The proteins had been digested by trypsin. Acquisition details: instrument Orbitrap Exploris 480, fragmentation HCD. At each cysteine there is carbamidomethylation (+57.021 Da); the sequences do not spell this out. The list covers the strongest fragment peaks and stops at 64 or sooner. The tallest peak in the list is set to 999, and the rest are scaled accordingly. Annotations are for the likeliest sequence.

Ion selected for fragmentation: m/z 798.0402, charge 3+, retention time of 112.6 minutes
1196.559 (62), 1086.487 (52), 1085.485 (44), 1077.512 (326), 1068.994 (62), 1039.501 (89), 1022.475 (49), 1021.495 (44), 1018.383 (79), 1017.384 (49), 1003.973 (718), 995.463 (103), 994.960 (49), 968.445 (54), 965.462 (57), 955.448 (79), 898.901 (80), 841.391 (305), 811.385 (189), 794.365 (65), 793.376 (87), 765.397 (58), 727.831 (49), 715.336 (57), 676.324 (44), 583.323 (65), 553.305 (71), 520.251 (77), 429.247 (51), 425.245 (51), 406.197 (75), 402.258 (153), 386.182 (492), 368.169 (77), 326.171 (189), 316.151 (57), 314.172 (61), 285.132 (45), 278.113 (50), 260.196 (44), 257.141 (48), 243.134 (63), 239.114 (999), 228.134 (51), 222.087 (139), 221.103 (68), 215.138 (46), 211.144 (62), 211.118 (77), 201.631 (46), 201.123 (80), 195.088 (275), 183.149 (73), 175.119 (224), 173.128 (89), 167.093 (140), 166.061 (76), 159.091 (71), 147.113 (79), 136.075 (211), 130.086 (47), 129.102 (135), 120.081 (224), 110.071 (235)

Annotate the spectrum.
y1 175.12
y3 402.26
y3(2+) 201.63
y6 811.39
y6(2+) 406.20
y8 1039.50
y8(2+) 520.25
y11(2+) 727.83
y13(2+) 841.39
y14(2+) 898.90
y15(2+) 955.45
y16(2+) 1003.97
y17(2+) 1077.51
b2 239.11
b3 386.18
y5-NH3(2+) 316.15
y6-H2O 793.38
y6-NH3 794.37
y8-H2O 1021.50
y8-NH3 1022.48
y16-H2O(2+) 994.96
y16-NH3(2+) 995.46
y17-NH3(2+) 1068.99
b2-H2O 221.10
b3-H2O 368.17
a2 211.12
precursor(2+) 1196.56
int PL-CO 183.15
int PL 211.14
int VQ 228.13
int HF-CO 257.14
int HF 285.13
int PLD 326.17
immonium H 110.07
immonium F 120.08
immonium Y 136.08
immonium W 159.09

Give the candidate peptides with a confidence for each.
THFPLDVQWNDLDYMDARR (prob. 0.99)

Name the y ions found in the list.
y1, y3, y6, y8, y11, y13, y14, y15, y16 and y17.

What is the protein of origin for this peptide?
Lysosomal alpha-glucosidase (Gaa, P70699), residues 394 to 412.